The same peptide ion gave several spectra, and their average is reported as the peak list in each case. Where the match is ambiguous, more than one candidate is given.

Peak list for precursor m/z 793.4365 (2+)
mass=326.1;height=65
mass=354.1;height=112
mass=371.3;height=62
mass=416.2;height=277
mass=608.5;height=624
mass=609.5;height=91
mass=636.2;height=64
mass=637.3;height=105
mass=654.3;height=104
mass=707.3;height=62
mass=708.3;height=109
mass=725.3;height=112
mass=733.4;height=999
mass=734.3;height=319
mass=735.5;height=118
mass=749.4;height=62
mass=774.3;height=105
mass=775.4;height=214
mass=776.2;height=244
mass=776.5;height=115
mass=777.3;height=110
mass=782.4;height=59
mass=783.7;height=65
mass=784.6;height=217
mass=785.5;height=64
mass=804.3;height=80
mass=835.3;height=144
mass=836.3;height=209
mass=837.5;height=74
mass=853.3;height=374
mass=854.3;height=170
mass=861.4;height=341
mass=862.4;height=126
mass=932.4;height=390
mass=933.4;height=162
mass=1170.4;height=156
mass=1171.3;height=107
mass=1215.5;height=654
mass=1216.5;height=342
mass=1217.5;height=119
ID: QLEKLLKDGGSNQR (60%)
Peak assignments:
733.4,y7
1215.5,y11
608.5,y11^2+
853.3,b7
1216.5,y11 isotope
861.4,y8
734.3,y7 isotope
784.6,precursor-18^2+
836.3,b7-17
854.3,b7 isotope
835.3,b7-18
862.4,y8 isotope
725.3,b6
354.1,b3-17
708.3,b6-17
707.3,b6-18
371.3,b3

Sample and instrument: Derived from Rattus norvegicus. MS/MS fragmentation: CID. Low-resolution MS/MS; allow 0.5 m/z on fragment masses.